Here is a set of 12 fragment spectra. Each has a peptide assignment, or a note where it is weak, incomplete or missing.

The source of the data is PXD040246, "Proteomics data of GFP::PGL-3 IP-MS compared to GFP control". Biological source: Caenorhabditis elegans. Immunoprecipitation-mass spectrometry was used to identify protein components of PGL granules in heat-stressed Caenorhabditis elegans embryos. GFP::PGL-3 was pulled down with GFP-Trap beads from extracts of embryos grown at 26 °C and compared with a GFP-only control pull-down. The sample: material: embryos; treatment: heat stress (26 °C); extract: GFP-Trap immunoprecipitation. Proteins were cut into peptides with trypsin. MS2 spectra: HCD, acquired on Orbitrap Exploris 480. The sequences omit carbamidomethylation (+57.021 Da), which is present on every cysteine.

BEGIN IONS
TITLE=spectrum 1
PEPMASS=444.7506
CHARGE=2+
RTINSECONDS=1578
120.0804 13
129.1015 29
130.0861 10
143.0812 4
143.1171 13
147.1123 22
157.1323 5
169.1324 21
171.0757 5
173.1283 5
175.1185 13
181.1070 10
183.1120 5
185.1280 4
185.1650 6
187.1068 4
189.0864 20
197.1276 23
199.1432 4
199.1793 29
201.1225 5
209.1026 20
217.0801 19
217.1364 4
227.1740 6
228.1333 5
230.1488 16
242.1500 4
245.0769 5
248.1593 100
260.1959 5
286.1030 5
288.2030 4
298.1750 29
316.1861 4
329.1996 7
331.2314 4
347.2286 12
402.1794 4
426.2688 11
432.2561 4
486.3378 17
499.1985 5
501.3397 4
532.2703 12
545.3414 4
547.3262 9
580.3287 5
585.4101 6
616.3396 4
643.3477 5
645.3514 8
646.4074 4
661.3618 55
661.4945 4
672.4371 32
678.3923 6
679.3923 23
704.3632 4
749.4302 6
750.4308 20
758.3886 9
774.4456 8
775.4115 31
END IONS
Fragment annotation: 129.1015 = y1-H2O; 130.0861 = y1-NH3; 147.1123 = y1; 228.1333 = b2; 260.1959 = y2; 331.2314 = y3; 501.3397 = y5; 661.3618 = y6; 758.3886 = y7-NH3; 775.4115 = y7
Candidates:
- INCGLALK (fairly confident)
Modified residues: only the fixed ones; Chemical formula: C38H69N11O11S; From protein: 5'-3' exoribonuclease 1 (xrn-1, Q9BHK7); Location: 1019-1026; Residues the ladder does not order: G4-L5

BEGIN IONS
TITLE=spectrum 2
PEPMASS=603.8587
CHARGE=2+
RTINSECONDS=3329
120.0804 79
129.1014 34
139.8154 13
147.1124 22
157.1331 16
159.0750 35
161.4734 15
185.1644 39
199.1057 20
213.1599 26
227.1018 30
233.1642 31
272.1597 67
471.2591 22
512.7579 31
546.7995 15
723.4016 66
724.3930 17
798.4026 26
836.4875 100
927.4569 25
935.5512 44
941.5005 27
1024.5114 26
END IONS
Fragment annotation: 120.0804 = imm F; 129.1014 = y1-H2O; 147.1124 = y1; 159.0750 = b2; 185.1644 = internal-LV-CO; 213.1599 = internal-LV; 272.1597 = b3; 723.4016 = y6; 836.4875 = y7; 935.5512 = y8
Candidates:
- SALVLSQLFTK (fairly confident)
Modified residues: none; Chemical formula: C56H95N13O16; From protein: AB hydrolase-1 domain-containing protein (C54G4.7, Q18852); Location: 21-31; Residues the ladder does not order: S1-A2, S6-T10

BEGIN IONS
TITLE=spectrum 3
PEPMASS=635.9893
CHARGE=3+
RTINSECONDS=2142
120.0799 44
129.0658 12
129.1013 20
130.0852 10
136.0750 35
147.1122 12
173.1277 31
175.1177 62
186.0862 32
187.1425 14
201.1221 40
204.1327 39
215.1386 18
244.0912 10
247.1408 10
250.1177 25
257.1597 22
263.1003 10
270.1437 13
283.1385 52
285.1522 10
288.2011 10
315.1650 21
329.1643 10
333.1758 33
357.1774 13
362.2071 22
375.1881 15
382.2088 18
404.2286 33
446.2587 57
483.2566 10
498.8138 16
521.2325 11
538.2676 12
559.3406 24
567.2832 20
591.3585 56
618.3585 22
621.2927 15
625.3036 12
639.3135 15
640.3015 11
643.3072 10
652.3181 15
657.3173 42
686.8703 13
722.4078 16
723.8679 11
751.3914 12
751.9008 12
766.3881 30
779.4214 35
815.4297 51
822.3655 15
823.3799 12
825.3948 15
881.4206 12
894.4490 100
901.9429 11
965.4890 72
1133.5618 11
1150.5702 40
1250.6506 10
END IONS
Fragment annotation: none
Candidates: unidentified

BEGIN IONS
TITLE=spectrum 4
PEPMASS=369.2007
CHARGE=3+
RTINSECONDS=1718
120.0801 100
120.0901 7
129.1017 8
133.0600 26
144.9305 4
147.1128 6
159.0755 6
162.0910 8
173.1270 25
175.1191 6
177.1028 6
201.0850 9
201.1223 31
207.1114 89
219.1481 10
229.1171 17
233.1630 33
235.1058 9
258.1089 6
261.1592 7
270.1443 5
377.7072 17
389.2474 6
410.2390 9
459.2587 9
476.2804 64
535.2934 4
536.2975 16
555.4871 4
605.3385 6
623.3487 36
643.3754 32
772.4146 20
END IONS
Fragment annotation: none
Candidates: unknown

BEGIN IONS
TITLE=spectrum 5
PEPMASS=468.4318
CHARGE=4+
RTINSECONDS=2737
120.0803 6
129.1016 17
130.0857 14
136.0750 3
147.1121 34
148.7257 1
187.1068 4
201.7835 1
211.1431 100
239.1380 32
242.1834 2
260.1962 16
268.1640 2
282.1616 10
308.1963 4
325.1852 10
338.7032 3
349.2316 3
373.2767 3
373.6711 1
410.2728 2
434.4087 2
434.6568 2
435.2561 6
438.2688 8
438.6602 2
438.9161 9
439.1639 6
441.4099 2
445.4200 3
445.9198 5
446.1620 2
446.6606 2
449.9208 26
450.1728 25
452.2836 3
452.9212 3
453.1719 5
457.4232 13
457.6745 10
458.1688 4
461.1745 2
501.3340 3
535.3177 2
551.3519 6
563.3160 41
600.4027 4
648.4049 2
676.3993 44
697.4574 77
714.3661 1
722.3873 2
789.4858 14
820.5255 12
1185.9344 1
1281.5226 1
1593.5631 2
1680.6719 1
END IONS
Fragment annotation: none
Candidates: not identified

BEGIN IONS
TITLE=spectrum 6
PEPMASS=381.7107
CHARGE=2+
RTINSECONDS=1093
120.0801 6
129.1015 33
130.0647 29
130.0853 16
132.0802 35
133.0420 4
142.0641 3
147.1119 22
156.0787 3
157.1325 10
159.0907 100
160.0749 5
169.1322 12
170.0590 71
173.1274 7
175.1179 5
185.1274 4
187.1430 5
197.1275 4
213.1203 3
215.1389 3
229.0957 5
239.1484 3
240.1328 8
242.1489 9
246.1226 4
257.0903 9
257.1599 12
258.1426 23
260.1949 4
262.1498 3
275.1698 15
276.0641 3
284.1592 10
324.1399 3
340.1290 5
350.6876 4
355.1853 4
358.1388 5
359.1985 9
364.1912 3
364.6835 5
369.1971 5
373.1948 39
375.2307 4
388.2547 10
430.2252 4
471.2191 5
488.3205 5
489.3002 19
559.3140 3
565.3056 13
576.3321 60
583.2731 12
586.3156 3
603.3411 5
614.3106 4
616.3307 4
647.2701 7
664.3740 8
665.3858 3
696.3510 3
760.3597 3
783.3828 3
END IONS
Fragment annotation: none
Candidates: not identified

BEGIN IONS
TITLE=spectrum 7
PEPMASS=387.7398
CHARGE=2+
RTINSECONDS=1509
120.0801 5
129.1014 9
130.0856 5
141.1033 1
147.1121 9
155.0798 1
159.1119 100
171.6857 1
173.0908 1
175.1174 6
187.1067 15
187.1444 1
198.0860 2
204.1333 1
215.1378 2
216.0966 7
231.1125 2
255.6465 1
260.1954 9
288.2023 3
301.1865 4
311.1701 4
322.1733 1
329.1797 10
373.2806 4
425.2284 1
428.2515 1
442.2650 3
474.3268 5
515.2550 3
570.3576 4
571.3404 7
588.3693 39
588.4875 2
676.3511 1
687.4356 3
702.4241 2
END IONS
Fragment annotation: 129.1014 = y1-H2O; 130.0856 = y1-NH3; 147.1121 = y1; 159.1119 = a2; 187.1067 = b2; 187.1444 = internal-TL-CO; 198.0860 = internal-NT-H2O; 215.1378 = internal-TL; 216.0966 = internal-NT; 260.1954 = y2; 311.1701 = internal-NTL-H2O; 329.1797 = internal-NTL; 373.2806 = y3; 428.2515 = internal-VNTL; 442.2650 = internal-NTLL; 474.3268 = y4; 570.3576 = y5-H2O; 571.3404 = y5-NH3; 588.3693 = y5; 687.4356 = y6
Candidates:
- SVNTLLK (fairly confident)
Modified residues: none; Chemical formula: C34H63N9O11; From protein: Putative thiosulfate sulfurtransferase mpst-1 (mpst-1, O17730); Location: 11-17; Residues the ladder does not order: none

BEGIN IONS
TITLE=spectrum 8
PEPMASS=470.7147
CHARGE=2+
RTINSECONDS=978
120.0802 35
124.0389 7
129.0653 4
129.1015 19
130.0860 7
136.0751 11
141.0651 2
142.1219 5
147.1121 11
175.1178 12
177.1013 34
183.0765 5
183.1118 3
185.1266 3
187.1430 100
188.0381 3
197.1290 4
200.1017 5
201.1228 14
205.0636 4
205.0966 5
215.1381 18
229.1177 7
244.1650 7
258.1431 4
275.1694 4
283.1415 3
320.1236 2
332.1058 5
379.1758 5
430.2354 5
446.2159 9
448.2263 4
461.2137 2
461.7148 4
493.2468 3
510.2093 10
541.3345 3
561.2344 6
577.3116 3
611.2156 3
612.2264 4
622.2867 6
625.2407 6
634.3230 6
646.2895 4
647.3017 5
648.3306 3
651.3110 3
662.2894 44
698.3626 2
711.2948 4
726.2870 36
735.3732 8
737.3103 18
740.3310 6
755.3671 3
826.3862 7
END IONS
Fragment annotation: 175.1178 = y1; 187.1430 = a2; 197.1290 = b2-H2O; 215.1381 = b2; 379.1758 = y3; 446.2159 = y4-CH4SO; 510.2093 = y4; 625.2407 = y5; 662.2894 = y6-CH4SO; 726.2870 = y6
Candidates:
- TITDMGM(ox)R (leaning)
- TITDM(ox)GMR (doubtful)
The peaks do not settle the modification site.
From protein: Spindle-defective protein 5 (spd-5, P91349); Location: 832-839

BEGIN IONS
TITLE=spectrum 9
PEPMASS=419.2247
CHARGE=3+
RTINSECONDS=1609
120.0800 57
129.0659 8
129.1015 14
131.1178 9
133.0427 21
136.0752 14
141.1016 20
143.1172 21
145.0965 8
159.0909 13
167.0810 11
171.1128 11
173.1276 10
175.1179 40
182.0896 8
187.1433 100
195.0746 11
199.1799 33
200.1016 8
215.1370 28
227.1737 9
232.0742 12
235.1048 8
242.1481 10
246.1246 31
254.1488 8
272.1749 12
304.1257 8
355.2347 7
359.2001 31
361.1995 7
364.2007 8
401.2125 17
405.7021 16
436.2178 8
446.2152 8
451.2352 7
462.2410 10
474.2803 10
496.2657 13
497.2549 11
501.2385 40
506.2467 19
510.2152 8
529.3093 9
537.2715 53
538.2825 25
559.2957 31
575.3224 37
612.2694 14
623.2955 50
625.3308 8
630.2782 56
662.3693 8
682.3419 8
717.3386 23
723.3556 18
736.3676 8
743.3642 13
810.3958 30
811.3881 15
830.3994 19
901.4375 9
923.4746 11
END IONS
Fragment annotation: none
Candidates: no reliable match

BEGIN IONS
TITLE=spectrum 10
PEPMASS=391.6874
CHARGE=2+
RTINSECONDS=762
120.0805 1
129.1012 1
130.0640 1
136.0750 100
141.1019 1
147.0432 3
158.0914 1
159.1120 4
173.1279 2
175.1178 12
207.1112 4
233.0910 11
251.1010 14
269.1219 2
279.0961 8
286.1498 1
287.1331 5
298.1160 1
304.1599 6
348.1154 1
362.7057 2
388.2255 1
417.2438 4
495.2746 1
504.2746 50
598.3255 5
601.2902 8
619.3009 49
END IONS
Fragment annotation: none
Candidates: no reliable match

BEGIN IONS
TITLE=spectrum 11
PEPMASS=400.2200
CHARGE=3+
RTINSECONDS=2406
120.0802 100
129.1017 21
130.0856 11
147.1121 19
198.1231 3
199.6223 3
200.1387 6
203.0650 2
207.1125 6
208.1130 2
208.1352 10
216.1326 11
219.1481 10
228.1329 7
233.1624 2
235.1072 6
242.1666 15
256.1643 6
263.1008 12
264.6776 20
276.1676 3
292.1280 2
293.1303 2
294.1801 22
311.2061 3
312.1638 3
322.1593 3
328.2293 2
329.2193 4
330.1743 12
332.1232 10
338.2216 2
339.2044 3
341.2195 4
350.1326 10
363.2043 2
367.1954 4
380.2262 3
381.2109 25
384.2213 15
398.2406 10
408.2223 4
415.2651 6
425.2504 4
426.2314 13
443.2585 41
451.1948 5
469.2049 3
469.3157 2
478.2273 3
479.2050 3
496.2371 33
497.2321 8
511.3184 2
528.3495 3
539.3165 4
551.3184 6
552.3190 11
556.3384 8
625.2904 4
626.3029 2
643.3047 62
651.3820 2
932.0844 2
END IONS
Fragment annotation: 120.0802 = imm F; 129.1017 = y1-H2O; 130.0856 = y1-NH3; 147.1121 = y1; 200.1387 = internal-LN-CO; 207.1125 = internal-FS-CO; 228.1329 = internal-LN; 235.1072 = internal-FS; 263.1008 = internal-DF; 276.1676 = y2-H2O; 294.1801 = y2; 311.2061 = b3-H2O; 322.1593 = y5 2+; 329.2193 = b3; 332.1232 = internal-DFS-H2O; 350.1326 = internal-DFS; 363.2043 = y3-H2O; 381.2109 = y3; 528.3495 = a5; 539.3165 = b5-NH3; 556.3384 = b5; 625.2904 = y5-H2O; 643.3047 = y5
Candidates:
- SIKLNDFSFK (doubtful)
- SIKLNFDSFK (doubtful)
- SIKNLDFSFK (doubtful)
The peaks leave doubt about the order of one residue pair.

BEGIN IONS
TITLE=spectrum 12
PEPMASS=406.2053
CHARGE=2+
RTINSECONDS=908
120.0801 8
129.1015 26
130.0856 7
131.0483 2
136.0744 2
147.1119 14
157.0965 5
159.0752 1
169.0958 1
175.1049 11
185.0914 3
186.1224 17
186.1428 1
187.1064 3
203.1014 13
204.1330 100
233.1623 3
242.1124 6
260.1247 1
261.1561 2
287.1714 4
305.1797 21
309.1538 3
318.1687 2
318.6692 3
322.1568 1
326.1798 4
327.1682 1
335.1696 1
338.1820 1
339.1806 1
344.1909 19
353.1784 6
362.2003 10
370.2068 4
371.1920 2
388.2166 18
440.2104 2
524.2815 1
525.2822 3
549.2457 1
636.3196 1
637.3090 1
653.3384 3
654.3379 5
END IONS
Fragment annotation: none
Candidates: not identified